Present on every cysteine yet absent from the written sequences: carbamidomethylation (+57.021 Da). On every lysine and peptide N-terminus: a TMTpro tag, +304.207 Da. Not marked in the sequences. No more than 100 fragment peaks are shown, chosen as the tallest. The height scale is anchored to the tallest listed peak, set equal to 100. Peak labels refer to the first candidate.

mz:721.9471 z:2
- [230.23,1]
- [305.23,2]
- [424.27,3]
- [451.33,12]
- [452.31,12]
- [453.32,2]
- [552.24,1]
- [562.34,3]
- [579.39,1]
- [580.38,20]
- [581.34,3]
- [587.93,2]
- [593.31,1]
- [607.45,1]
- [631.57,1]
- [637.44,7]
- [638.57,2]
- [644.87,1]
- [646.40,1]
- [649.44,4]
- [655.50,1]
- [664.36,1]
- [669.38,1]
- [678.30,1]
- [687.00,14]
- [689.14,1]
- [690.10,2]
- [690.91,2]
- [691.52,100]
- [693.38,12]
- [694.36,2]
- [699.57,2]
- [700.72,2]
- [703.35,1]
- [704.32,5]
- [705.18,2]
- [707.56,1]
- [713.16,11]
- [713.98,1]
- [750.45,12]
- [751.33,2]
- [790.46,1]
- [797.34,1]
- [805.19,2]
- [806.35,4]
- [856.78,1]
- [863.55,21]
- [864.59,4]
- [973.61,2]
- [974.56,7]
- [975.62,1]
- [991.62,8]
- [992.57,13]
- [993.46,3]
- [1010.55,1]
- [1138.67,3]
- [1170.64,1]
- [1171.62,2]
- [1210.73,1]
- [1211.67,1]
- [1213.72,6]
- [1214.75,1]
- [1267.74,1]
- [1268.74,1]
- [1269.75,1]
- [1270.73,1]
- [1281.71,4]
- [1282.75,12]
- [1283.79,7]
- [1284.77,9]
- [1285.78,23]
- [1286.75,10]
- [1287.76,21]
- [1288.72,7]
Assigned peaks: 451.33 [y1+ +K] | 693.38 [y3+ +IE] | 991.62 [y6+ +QGL] | 452.31 [b1+ +F] | 637.44 [b3+ +QG] | 750.45 [b4+ +L] | 992.57 [b6+ +IE] | 973.61 [y6-H2O+] | 424.27 [a1+] | 580.38 [y2+ or b2+] | 863.55 [y5+ or b5+] | 713.16 [p-H2O++] | 453.32 [b1+ isotope] | 638.57 [b3+ isotope] | 694.36 [y3+ isotope] | 751.33 [b4+ isotope] | 993.46 [b6+ isotope]
Best candidate: FQGLIEK
How sure: 99%
Not ruled out: nothing close
PTMs: only the fixed ones
Elemental formula: C55[13C]14H113N11[15N]4O17
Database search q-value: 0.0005
Observed mass: 1441.880 Da
Order not fixed by the main ion series: Q2-G3, I5-E6

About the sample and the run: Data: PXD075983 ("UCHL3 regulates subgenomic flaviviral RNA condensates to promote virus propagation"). Material from Homo sapiens was analysed. Sample details: strain: HEK293; material: streptavidin pulldown of cell lysate; extract: biotinylated proteins (BASU proximity labelling, streptavidin enrichment); mixed conditions: ZIKV sfRNA-BoxB or control RNA motif, Zika virus or mock infection. Cleaved with trypsin. Spectra were acquired by CID fragmentation; the instrument was Q Exactive HF. MS2 resolution: low (0.5 m/z tolerance).